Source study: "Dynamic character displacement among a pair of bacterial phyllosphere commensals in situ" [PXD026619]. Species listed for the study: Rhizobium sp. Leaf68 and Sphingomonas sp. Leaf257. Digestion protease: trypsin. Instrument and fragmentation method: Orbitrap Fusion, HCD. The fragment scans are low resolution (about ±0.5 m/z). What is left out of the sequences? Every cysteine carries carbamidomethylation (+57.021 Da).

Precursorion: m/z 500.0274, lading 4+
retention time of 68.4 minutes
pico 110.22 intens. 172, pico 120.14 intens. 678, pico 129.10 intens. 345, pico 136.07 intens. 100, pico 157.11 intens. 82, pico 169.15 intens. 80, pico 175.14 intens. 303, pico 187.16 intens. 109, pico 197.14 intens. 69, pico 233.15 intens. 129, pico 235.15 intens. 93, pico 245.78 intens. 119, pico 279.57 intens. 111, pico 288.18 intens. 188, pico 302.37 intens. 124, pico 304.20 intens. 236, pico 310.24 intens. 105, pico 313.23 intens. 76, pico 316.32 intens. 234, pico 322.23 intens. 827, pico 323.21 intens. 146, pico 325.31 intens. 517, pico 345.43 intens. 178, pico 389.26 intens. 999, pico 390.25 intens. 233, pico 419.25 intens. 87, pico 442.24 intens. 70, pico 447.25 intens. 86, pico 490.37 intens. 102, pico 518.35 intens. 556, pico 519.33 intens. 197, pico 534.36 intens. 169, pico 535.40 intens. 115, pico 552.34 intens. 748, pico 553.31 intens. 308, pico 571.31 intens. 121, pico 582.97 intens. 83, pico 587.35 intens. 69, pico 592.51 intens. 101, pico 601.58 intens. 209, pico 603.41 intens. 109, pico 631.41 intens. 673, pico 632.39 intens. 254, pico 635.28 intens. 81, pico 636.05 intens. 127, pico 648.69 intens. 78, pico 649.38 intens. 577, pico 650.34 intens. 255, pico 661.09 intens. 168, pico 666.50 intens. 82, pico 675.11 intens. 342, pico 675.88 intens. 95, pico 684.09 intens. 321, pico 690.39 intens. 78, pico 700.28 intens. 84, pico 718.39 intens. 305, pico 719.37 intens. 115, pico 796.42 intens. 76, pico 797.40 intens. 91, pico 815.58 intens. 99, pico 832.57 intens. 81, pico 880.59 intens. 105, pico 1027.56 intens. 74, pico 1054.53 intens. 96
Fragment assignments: y1 = 175.14 | y2 = 288.18 | y3 = 389.26 | y4 = 552.34 | y5 = 649.38 | y5++ = 325.31 | y6 = 796.42 | y8 = 1054.53 | y10++ = 635.28 | y11++ = 684.09 | b3 = 322.23 | b4 = 419.25 | b5 = 518.35 | b6 = 631.41 | b6++ = 316.32 | b8 = 815.58 | b11++ = 601.58 | b12++ = 675.11 | y4-H2O = 534.36 | y9-H2O++ = 582.97 | b3-H2O = 304.20 | a5 = 490.37 | a6 = 603.41 | a2 or y1-H2O = 157.11 | imm. H = 110.22 | imm. F = 120.14 | imm. Y = 136.07 | y3 M+1 = 390.25 | b5 M+1 = 519.33 | y4 M+1 = 553.31 | y5 M+1 = 650.34
Proposed sequence: ALHPVLPSKEEFPYTIR
Confidence in the match: 99%
Could also be: none found
Mods: none | Formula: C94H145N23O25 | Calculated monoisotopic mass: 1996.0782 Da | Precursor error: +1.1 ppm | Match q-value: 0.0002 | Source protein: Polyribonucleotide nucleotidyltransferase (pnp, A0A147J6L8) | Residues: 409-425 | Observed mass: 1996.080 Da